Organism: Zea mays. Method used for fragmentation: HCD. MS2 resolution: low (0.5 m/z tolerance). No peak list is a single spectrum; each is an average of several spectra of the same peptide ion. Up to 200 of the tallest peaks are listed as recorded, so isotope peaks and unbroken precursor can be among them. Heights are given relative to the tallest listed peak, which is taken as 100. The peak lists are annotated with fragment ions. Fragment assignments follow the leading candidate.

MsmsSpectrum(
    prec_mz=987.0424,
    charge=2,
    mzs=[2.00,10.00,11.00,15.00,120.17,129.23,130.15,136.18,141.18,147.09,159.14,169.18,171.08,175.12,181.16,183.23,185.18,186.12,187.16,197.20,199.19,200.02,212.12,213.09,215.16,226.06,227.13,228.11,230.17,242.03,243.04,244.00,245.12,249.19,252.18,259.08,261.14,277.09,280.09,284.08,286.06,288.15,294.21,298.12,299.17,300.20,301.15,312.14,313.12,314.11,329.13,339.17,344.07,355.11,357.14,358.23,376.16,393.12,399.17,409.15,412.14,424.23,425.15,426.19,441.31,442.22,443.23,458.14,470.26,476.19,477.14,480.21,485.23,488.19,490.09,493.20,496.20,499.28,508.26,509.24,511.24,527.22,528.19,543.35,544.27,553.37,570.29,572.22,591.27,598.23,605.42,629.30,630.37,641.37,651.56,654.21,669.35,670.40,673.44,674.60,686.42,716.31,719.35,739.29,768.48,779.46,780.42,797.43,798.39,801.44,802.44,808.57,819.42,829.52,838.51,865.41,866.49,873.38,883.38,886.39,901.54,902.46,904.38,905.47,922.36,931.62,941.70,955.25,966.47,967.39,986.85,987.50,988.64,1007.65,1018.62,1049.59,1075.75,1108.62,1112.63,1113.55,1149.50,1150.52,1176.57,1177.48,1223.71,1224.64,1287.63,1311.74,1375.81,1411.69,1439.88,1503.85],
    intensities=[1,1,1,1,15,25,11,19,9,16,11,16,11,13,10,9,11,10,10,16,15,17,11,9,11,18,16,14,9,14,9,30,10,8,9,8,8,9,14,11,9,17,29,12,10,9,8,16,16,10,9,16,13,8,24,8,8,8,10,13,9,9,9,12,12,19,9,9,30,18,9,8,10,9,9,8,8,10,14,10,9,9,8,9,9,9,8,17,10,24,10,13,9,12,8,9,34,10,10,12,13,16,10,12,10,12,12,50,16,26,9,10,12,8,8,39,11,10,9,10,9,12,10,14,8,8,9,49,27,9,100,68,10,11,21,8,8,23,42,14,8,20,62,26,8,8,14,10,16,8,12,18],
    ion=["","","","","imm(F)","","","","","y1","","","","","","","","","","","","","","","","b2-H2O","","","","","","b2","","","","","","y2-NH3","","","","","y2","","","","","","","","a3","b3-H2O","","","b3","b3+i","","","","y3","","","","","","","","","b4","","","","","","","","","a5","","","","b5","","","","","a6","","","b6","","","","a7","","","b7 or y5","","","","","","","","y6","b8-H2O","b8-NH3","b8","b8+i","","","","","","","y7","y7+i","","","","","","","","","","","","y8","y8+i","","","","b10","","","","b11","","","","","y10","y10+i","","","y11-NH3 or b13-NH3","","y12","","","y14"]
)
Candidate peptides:
#1 KDLIGAAQPITPVM[Oxidation]LDFK, probability 0.99
Calculated mass: 1972.0703 Da
Matched intensity: 31%
Backbone bonds with an ion: 12 of 17